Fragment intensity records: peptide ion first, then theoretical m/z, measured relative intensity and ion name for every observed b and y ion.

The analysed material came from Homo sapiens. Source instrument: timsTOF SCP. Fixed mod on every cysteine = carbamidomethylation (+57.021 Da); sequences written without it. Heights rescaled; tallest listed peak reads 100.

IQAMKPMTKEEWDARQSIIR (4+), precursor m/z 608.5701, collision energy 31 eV
mz[242.150]=81 [b2]; mz[313.187]=30 [b3]; mz[401.287]=50 [y3]
mz[422.262]=91 [y7 2+]; mz[444.228]=34 [b4]; mz[479.775]=40 [y8 2+]
mz[488.319]=22 [y4]; mz[572.815]=58 [y9 2+]; mz[579.804]=42 [b10 2+]
mz[616.378]=8 [y5]; mz[637.336]=100 [y10 2+]; mz[701.857]=98 [y11 2+]
mz[765.905]=54 [y12 2+]; mz[816.429]=36 [y13 2+]; mz[843.516]=81 [y7]
mz[881.949]=88 [y14 2+]; mz[901.463]=44 [b8]; mz[908.448]=30 [b15 2+]
mz[930.475]=87 [y15 2+]; mz[994.523]=28 [y16 2+]; mz[1060.043]=35 [y17 2+]

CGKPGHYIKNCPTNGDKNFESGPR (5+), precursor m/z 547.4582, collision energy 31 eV
mz[272.172]=29 [y2]; mz[329.193]=27 [y3]; mz[346.154]=29 [b3]
mz[400.679]=66 [b7 2+]; mz[416.225]=41 [y4]; mz[467.741]=24 [y8 2+]
mz[545.268]=100 [y5]; mz[578.290]=36 [b10 2+]; mz[610.786]=36 [y11 2+]
mz[637.287]=27 [b6]; mz[658.305]=33 [b11 2+]; mz[692.336]=29 [y6]
mz[706.832]=45 [b12 2+]; mz[709.837]=38 [y13 2+]; mz[800.351]=39 [b7]
mz[806.379]=13 [y7]; mz[913.435]=23 [b8]

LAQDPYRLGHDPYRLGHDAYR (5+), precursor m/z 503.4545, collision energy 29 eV
mz[331.156]=18 [y5 2+]; mz[359.667]=21 [y6 2+]; mz[409.219]=32 [y3]
mz[416.209]=28 [y7 2+]; mz[428.214]=19 [b4]; mz[524.246]=21 [y4]
mz[575.791]=33 [y9 2+]; mz[576.301]=14 [b10 2+]; mz[624.318]=100 [y10 2+]
mz[633.815]=26 [b11 2+]; mz[661.305]=16 [y5]; mz[681.831]=22 [y11 2+]
mz[682.341]=32 [b12 2+]; mz[718.327]=26 [y6]; mz[831.411]=14 [y7]
mz[835.413]=11 [y14 2+]; mz[841.924]=9 [b14 2+]

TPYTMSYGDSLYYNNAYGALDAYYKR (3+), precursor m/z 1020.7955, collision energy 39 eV
mz[303.214]=19 [y2]; mz[362.171]=31 [b3]; mz[463.219]=95 [b4]
mz[466.277]=56 [y3]; mz[528.777]=100 [y9 2+]; mz[594.259]=82 [b5]
mz[629.341]=84 [y4]; mz[645.828]=38 [y11 2+]; mz[681.291]=41 [b6]
mz[700.378]=18 [y5]; mz[759.870]=87 [y13 2+]; mz[815.405]=35 [y6]
mz[841.402]=49 [y14 2+]; mz[844.355]=39 [b7]; mz[901.376]=38 [b8]
mz[922.934]=47 [y15 2+]; mz[928.489]=51 [y7]; mz[979.476]=21 [y16 2+]
mz[999.526]=75 [y8]; mz[1016.403]=38 [b9]; mz[1056.547]=29 [y9]
mz[1103.435]=37 [b10]; mz[1219.611]=39 [y10]

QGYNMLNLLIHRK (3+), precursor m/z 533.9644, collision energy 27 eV
mz[303.214]=97 [y2]; mz[333.724]=58 [y5 2+]; mz[349.151]=8 [b3]
mz[440.273]=50 [y3]; mz[447.288]=35 [y7 2+]; mz[463.194]=33 [b4]
mz[503.830]=53 [y8 2+]; mz[553.357]=82 [y4]; mz[569.350]=57 [y9 2+]
mz[594.234]=60 [b5]; mz[626.371]=67 [y10 2+]; mz[666.441]=100 [y5]
mz[707.903]=48 [y11 2+]; mz[727.390]=47 [b12 2+]; mz[736.414]=37 [y12 2+]
mz[779.525]=71 [y6]; mz[821.361]=17 [b7]; mz[893.568]=20 [y7]
mz[934.445]=39 [b8]; mz[1006.652]=39 [y8]

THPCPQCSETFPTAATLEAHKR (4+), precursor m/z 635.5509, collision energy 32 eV
mz[239.114]=99 [b2]; mz[297.129]=60 [b5 2+]; mz[361.158]=81 [b6 2+]
mz[440.273]=62 [y3]; mz[463.264]=29 [y8 2+]; mz[496.197]=67 [b4]
mz[511.310]=60 [y4]; mz[549.211]=43 [b9 2+]; mz[597.833]=62 [y11 2+]
mz[599.734]=83 [b10 2+]; mz[640.353]=75 [y5]; mz[671.367]=64 [y12 2+]
mz[721.309]=85 [b6]; mz[753.437]=66 [y6]; mz[854.484]=100 [y7]
mz[881.339]=54 [b7]; mz[925.521]=29 [y8]; mz[1097.606]=90 [y10]